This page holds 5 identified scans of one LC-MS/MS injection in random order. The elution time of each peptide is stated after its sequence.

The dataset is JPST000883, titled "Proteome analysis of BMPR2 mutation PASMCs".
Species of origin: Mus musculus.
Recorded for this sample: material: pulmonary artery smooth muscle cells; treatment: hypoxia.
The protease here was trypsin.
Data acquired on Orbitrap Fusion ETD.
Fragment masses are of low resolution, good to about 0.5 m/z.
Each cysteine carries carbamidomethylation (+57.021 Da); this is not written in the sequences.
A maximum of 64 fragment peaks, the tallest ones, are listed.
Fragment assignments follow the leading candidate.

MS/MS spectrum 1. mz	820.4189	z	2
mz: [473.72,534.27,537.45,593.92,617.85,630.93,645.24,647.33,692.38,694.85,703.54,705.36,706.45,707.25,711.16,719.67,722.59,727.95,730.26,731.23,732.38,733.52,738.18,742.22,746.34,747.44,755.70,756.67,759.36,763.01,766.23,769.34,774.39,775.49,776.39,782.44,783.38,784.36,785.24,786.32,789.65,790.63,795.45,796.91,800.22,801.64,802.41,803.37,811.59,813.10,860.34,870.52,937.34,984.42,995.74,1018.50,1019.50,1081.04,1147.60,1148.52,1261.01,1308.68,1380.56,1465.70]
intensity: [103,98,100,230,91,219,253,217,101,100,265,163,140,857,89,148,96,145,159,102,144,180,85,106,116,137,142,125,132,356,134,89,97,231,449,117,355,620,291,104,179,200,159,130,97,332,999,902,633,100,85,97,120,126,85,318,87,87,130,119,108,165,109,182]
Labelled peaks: 534.27 [y5], 647.33 [y6], 775.49 [y7], 1018.50 [y9], 1147.60 [y10], 630.93 [y11(2+)], 763.01 [y13(2+)], 1465.70 [b13], 811.59 [precursor-H2O(2+)], 1019.50 [y9 isotope], 1148.52 [y10 isotope]
Candidate: DTYLENEKLSSGKR (99%)
RT: 19.1 min

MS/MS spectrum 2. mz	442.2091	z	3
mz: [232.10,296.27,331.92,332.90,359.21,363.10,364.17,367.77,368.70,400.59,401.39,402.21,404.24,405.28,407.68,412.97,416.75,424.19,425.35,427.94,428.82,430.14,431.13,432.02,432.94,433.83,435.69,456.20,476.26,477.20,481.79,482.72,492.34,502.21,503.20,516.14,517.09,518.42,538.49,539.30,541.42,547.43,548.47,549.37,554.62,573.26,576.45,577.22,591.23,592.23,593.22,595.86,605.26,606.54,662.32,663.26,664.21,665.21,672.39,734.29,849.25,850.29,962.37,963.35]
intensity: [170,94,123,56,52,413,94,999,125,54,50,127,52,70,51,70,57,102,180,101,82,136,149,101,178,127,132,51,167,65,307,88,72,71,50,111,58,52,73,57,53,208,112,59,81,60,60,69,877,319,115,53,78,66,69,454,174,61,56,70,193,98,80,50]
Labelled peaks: 232.10 [y2], 363.10 [y3], 476.26 [y4], 591.23 [y5], 296.27 [y5(2+)], 662.32 [y6], 405.28 [y7(2+)], 402.21 [b4], 516.14 [b5], 663.26 [b6], 734.29 [b7], 367.77 [b7(2+)], 849.25 [b8], 425.35 [b8(2+)], 962.37 [b9], 481.79 [b9(2+)], 573.26 [y5-H2O], 331.92 [y6(2+) or b6(2+)], 547.43 [y10(2+) or b10(2+)], 364.17 [y3 isotope], 477.20 [y4 isotope], 592.23 [y5 isotope], 664.21 [b6 isotope], 850.29 [b8 isotope], 963.35 [b9 isotope]
Candidate: ACGLNFADLMGR (99%)
RT: 65.3 min

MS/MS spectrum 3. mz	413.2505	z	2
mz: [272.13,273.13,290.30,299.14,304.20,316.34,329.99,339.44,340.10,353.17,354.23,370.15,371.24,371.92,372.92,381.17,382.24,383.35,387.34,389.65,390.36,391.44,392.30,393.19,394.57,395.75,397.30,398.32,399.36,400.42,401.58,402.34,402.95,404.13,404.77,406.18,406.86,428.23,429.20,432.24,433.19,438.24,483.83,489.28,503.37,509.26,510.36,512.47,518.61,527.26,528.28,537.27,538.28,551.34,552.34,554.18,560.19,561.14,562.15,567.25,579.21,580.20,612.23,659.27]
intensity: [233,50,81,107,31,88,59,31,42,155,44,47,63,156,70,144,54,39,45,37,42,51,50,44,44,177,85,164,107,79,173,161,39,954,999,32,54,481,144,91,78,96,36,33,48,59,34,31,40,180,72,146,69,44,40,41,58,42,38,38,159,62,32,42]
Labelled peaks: 272.13 [y2], 371.24 [y3], 428.23 [y4], 527.26 [y5], 299.14 [b3], 398.32 [b4], 353.17 [y3-H2O], 381.17 [b4-NH3], 438.24 [b5-NH3], 537.27 [b6-NH3], 404.13 [precursor-H2O(2+)], 429.20 [y4 isotope], 528.28 [y5 isotope], 538.28 [b6-NH3 isotope]
Candidate: QGLVGVPR (98%)
RT: 27.0 min

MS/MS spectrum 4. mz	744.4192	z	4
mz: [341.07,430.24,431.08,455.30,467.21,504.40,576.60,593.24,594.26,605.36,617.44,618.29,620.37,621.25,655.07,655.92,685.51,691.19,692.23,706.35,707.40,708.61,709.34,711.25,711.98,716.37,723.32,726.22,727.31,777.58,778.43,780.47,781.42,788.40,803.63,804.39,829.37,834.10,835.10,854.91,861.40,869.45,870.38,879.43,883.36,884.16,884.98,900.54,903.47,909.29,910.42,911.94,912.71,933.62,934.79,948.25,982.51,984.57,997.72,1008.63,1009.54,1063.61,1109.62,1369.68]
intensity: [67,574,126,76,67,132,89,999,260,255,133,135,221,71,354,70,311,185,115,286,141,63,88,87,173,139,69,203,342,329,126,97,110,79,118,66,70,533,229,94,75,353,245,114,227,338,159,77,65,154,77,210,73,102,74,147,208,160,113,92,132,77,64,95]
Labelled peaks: 430.24 [y4], 593.24 [y5], 706.35 [y6], 869.45 [y7], 982.51 [y8], 605.36 [y11(2+)], 655.07 [y12(2+)], 711.25 [y13(2+)], 803.63 [y15(2+)], 933.62 [y17(2+)], 984.57 [y18(2+)], 691.19 [b6], 909.29 [b8], 455.30 [b8(2+)], 1008.63 [b9], 1109.62 [b10], 1369.68 [b12], 685.51 [b12(2+)], 777.58 [b14(2+)], 834.10 [b15(2+)], 883.36 [b16(2+)], 911.94 [b17(2+)], 1063.61 [y9-H2O], 431.08 [y4 isotope], 594.26 [y5 isotope], 707.40 [y6 isotope], 870.38 [y7 isotope], 910.42 [b8 isotope]
Candidate: MLDFAIFAVTFLLALVGAVLYLYPASR (99%)
RT: 104.4 min

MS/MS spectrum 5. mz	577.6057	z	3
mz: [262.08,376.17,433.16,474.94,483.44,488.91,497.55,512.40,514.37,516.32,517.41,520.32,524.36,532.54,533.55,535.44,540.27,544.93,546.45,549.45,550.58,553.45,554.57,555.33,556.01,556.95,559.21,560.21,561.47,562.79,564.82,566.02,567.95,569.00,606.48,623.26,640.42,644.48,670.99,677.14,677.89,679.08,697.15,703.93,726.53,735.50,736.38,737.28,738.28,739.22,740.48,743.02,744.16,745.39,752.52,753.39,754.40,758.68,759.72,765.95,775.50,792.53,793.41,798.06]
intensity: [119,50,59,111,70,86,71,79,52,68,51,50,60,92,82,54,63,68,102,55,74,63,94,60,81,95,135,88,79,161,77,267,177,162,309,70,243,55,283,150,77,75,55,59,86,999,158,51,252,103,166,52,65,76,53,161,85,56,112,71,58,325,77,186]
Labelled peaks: 623.26 [y5], 738.28 [y6], 606.48 [y10(2+)], 670.99 [y11(2+)], 735.50 [y12(2+)], 792.53 [y13(2+)], 262.08 [b2], 520.32 [b4], 739.22 [y6 isotope]
Candidate: FNEEFRAVDSEYPK (99%)
RT: 37.3 min